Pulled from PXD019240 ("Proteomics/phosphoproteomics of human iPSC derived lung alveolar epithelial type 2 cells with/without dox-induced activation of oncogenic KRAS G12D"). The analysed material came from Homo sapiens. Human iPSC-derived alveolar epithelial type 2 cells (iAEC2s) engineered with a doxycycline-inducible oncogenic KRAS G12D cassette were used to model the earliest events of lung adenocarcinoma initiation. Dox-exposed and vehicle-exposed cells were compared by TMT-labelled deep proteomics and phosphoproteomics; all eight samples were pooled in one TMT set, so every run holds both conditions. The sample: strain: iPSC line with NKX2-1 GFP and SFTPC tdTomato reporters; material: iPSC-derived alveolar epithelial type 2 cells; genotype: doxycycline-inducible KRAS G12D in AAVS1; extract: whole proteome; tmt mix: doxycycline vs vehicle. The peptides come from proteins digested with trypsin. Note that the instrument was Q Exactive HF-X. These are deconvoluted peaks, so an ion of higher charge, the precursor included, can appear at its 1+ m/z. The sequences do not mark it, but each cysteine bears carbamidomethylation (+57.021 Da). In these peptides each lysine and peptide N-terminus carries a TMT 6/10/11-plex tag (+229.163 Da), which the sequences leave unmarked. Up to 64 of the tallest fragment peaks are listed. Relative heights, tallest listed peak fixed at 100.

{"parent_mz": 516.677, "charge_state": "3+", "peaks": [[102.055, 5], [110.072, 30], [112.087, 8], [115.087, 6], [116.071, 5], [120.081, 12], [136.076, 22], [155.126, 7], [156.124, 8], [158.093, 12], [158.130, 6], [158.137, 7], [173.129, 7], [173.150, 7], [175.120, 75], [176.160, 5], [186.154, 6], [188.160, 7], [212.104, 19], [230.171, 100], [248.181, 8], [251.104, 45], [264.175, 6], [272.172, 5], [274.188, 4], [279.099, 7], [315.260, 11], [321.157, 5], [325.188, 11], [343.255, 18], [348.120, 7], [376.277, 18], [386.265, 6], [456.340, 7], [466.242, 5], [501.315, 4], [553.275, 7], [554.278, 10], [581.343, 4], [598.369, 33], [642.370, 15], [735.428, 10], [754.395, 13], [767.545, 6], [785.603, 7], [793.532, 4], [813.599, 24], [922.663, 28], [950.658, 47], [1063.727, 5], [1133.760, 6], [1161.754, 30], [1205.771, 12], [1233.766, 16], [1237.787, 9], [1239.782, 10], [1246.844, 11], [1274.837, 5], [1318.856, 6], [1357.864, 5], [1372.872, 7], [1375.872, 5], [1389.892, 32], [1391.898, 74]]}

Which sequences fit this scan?
LLKHPNIVR
Chance of being right: 99%
Competing matches: -

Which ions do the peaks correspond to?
[(110.07, "immonium H"), (112.09, "immonium R-NH3"), (158.09, "y(1)-NH3"), (175.12, "y(1)"), (230.17, "intact tag"), (274.19, "y(2)"), (315.26, "a(1)"), (325.19, "internal PNI"), (343.26, "b(1)"), (456.34, "b(2)"), (501.32, "y(4)"), (581.34, "y(5)-NH3"), (598.37, "y(5)"), (735.43, "y(6)"), (785.60, "a(3)"), (813.60, "b(3)"), (922.66, "a(4)"), (950.66, "b(4)"), (1133.76, "a(6)"), (1161.75, "b(6)"), (1205.77, "y(8)"), (1246.84, "a(7)"), (1274.84, "b(7)")]

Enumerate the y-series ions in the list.
y1, y2, y4, y5, y6 and y8.

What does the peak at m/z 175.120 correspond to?
m/z 175.120 is identified as y(1), representing the last residue (R), charge 1+.

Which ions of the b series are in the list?
b1, b2, b3, b4, b6 and b7.